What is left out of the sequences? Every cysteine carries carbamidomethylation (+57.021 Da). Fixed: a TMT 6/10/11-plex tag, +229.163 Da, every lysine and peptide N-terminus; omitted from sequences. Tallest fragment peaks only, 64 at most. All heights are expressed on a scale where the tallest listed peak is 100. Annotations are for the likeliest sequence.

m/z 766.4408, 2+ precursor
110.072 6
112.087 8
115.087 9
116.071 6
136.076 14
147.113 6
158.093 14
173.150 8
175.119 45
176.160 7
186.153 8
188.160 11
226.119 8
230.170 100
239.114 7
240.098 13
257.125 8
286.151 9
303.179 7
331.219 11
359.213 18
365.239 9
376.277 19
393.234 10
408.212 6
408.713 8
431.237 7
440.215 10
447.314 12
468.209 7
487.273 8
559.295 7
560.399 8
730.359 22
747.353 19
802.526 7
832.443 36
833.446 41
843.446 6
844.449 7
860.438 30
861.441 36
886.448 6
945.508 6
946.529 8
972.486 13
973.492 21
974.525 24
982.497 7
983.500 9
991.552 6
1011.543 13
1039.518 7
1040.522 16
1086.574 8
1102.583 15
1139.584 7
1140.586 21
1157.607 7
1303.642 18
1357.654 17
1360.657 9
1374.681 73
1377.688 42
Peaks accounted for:
y1+ +K 376.28
y2+ +A 447.31
y3+ +L 560.40
y5+ +LE 802.53
b1+ +E 359.21
b2+ +Q 487.27
b4+ +QD 730.36
b5+ +L 843.45
b6+ +E 972.49
b8-NH3+ 1139.58
a1+ 331.22
intact tag 230.17
b5+ iso1 844.45
Interpretation: EQQDLELAK
Confidence: high, 90%
Molecular formula: C61[13C]8H116N14[15N]2O22; Theoretical neutral mass: 1530.8659 Da; Bond coverage: 7 of 8; Protein match: Probable 26S proteasome non-ATPase regulatory subunit 3 (Rpn3, P25161); Protein's organism: Drosophila melanogaster; Neutral mass: 1530.867 Da

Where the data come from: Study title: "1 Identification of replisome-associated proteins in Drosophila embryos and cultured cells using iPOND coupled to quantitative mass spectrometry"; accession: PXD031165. Sample source (organism): Drosophila melanogaster. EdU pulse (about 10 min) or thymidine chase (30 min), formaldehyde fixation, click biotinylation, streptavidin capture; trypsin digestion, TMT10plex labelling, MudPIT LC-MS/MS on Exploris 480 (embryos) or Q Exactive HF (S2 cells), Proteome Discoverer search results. The sample: extract: iPOND streptavidin pull-down of EdU-labelled nascent chromatin; multiplexed conditions: EdU pulse and thymidine chase replicates. For digestion, trypsin was used. Fragmentation: HCD.